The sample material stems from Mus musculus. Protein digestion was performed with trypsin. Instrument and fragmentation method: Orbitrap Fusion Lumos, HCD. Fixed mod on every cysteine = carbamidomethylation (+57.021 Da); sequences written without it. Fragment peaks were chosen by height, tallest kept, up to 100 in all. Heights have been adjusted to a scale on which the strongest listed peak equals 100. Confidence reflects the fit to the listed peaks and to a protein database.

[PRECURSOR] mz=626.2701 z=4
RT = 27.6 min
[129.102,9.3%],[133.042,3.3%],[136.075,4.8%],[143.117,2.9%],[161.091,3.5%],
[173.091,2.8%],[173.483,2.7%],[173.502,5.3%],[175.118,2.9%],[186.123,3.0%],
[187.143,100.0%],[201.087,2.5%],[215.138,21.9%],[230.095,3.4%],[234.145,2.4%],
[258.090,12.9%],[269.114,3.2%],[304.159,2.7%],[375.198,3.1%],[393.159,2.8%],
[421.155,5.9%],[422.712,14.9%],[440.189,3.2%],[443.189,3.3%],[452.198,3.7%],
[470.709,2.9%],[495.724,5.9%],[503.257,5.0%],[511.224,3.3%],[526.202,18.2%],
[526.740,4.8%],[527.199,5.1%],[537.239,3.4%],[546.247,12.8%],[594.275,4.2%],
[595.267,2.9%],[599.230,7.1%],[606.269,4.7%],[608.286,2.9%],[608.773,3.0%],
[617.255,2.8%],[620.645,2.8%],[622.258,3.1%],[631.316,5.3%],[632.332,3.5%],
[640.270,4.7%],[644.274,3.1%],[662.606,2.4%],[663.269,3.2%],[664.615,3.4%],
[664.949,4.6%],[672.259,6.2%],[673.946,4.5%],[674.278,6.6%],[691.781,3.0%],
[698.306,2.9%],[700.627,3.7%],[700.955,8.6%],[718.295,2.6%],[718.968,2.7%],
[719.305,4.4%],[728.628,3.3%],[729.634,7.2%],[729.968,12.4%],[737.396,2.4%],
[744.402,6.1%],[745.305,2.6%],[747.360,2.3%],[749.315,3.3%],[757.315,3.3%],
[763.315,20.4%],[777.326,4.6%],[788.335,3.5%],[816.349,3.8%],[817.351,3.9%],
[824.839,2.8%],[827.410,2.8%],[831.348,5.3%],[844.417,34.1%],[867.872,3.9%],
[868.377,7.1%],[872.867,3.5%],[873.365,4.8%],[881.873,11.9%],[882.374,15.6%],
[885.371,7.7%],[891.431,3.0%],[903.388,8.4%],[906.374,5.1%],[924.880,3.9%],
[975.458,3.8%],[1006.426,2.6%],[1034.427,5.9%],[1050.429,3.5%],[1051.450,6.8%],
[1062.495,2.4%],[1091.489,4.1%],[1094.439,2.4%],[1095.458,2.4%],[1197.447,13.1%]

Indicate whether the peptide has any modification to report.
No modifications to list.

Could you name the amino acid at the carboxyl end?
Serine (S)

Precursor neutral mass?
The neutral mass is 2501.051 Da, from (m/z − 1.00728) × 4.

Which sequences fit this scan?
TLTSGGHAEHEGKPYCNHPCYS, firm, 99%

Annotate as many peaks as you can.
187.143 a2, 215.138 b2, 763.315 y20 3+, 526.202 y4, 1197.447 y9, 729.968 y19 3+ M+1, 700.955 y18 3+ M+1, 729.634 y19 3+, 599.230 y9 2+, 672.259 internal PYCNH, 421.155 internal PYC, 136.075 Y immonium, 924.880 y15 2+, 700.627 y18 3+, 1050.429 y18 2+, 133.042 C(cam) immonium, 663.269 y5, 269.114 y2, 691.781 y11 2+, 824.839 y13 2+, 662.606 y16 3+

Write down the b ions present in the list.
b2.

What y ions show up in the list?
y2, y4, y5, y9, y11, y13, y15, y16, y18, y19 and y20.

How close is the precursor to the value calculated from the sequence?
The error is +1.0 ppm relative to the theoretical m/z of 626.2695.